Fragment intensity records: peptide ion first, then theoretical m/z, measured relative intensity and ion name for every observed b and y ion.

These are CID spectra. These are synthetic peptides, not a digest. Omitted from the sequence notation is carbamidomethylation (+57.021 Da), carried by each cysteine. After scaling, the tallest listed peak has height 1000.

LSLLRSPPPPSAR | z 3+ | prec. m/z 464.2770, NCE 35
167.098;3 y3++
175.119;2 y1
201.123;153 b2
215.624;2 y4++
246.156;2 y2
264.150;89 y5++
292.200;17 b5++
312.677;150 y6++
314.207;32 b3
333.188;47 y3
335.716;13 b6++
361.203;624 y7++
384.242;358 b7++
404.719;38 y8++
427.292;25 b4
430.241;552 y4
432.769;750 b8++
481.295;235 b9++
482.770;120 y9++
527.294;840 y5
539.312;327 y10++
573.338;4 b11++
583.393;56 b5
595.854;1000 y11++
624.346;379 y6
639.370;647 y12++
670.425;236 b6
721.399;22 y7
767.477;32 b7
808.431;14 y8
864.530;22 b8

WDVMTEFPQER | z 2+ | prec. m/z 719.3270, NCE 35
302.114;254 b2
304.162;37 y2
401.182;378 b3
403.196;32 y6++
432.220;59 y3
519.240;64 y8++
529.273;983 y4
532.222;234 b4
568.774;86 y9++
626.287;62 y10++
633.270;139 b5
676.341;1000 y5
762.313;374 b6
805.384;480 y6
906.432;795 y7
909.381;462 b7
1006.434;79 b8
1037.472;567 y8
1134.492;31 b9
1136.541;236 y9
1251.567;25 y10
1263.535;98 b10

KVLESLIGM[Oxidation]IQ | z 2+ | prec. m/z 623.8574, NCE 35
228.171;15 b2
260.160;86 y2
279.168;3 b5++
341.255;78 b3
392.252;3 b7++
407.196;25 y3
420.763;3 b8++
464.217;265 y4
470.297;190 b4
494.281;173 b9++
550.823;454 b10++
557.329;64 b5
577.301;161 y5
670.413;253 b6
690.385;37 y6
777.417;102 y7
783.497;1000 b7
840.519;52 b8
906.460;100 y8
987.554;309 b9
1019.544;45 y9
1100.638;324 b10
1118.613;8 y10

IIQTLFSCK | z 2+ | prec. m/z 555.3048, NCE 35
227.175;254 b2
271.126;6 y4++
307.143;52 y2
355.234;175 b3
378.191;8 y6++
394.175;319 y3
442.221;369 y7++
456.282;128 b4
498.763;100 y8++
541.244;788 y4
569.366;194 b5
654.328;171 y5
716.434;150 b6
755.376;500 y6
803.466;29 b7
883.434;1000 y7
963.497;41 b8
996.518;38 y8

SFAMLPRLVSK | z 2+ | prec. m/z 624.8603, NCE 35
234.145;77 y2
235.108;175 b2
306.145;310 b3
333.213;29 y3
350.229;14 y6++
402.215;1 b7++
406.771;32 y7++
437.185;148 b4
446.297;26 y4
472.292;92 y8++
507.810;270 y9++
508.292;108 b9++
550.269;79 b5
551.807;8 b10++
581.344;57 y10++
602.398;62 y5
647.322;9 b6
699.451;1000 y6
803.423;31 b7
812.535;350 y7
916.507;47 b8
943.576;214 y8
1014.613;209 y9
1015.576;366 b9
1102.608;83 b10
1161.681;2 y10

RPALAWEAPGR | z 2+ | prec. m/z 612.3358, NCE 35
175.119;24 y1
232.140;14 y2
254.161;41 b2
255.163;8 b5++
265.140;3 y5++
325.198;24 b3
329.193;108 y3
348.203;7 b6++
358.180;14 y6++
400.230;861 y4
412.724;18 b7++
438.282;23 b4
448.243;15 b8++
450.240;24 y8++
496.769;12 b9++
509.319;54 b5
525.280;14 b10++
529.273;54 y5
534.285;60 y10++
695.399;106 b6
715.352;122 y6
786.389;129 y7
824.441;1000 b7
895.478;467 b8
899.473;106 y8
970.510;115 y9
992.531;8 b9
1049.553;139 b10
1067.563;661 y10

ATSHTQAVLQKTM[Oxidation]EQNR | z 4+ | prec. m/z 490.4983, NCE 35
145.085;7 y2++
173.092;31 b2
175.119;2 y1
199.095;2 b4++
209.114;2 y3++
260.124;3 b3
273.635;3 y4++
289.162;3 y2
308.152;1 y7+++
313.648;21 b6++
347.153;2 y5++
349.167;53 b7++
350.838;18 y8+++
388.533;170 y9+++
397.183;18 b4
397.677;18 y6++
398.701;146 b8++
417.220;11 y3
421.556;91 y10+++
422.898;4 b12+++
445.235;30 y11+++
455.243;84 b9++
461.724;54 y7++
471.910;24 b13+++
498.231;1 b5
514.924;5 b14+++
519.272;11 b10++
521.603;32 y13+++
525.753;310 y8++
546.263;4 y4
557.610;3 b15+++
567.290;10 y14+++
582.296;1000 y9++
583.320;234 b11++
596.300;1 y15+++
626.289;28 b6
629.983;123 y16+++
631.830;193 y10++
633.844;112 b12++
667.348;136 y11++
693.298;1 y5
697.326;112 b7
707.361;1 b13++
731.378;8 y12++
781.901;13 y13++
794.346;6 y6
796.395;62 b8
909.479;3 b9
922.441;1 y7

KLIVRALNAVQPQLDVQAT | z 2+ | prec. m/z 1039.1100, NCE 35
319.161;4 y3
355.270;2 b3
418.230;5 y4
454.339;71 b4
490.324;1 b9++
533.257;4 y5
603.888;6 b11++
610.440;20 b5
646.341;13 y6
652.414;4 b12++
681.477;79 b6
716.443;10 b13++
772.985;41 b14++
774.399;12 y7
794.561;78 b7
830.499;167 b15++
871.452;500 y8
880.033;158 b16++
908.604;83 b8
918.521;5 y17++
944.062;211 b17++
979.581;490 b18++
979.641;490 b9
999.511;121 y9
1078.709;419 b10
1098.579;13 y10
1169.616;13 y11
1206.768;1000 b11
1283.659;23 y12
1303.821;16 b12
1396.743;5 y13
1431.879;43 b13
1467.780;5 y14
1544.964;54 b14
1623.881;14 y15
1659.990;47 b15
1722.950;10 y16
1759.059;38 b16
1836.034;3 y17
1887.117;1 b17
1949.118;1 y18
1958.155;1 b18

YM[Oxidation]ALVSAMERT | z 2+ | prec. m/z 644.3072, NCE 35
276.167;31 y2
304.147;19 y5++
311.106;133 b2
382.143;260 b3
397.197;17 y7++
405.209;60 y3
453.739;119 y8++
489.258;17 y9++
495.227;246 b4
536.250;166 y4
562.776;60 y10++
584.778;1000 b10++
594.296;339 b5
607.287;203 y5
681.328;72 b6
694.319;612 y6
752.365;38 b7
793.387;455 y7
883.405;29 b8
906.471;334 y8
977.508;473 y9
1012.448;45 b9
1124.544;2 y10
1168.549;15 b10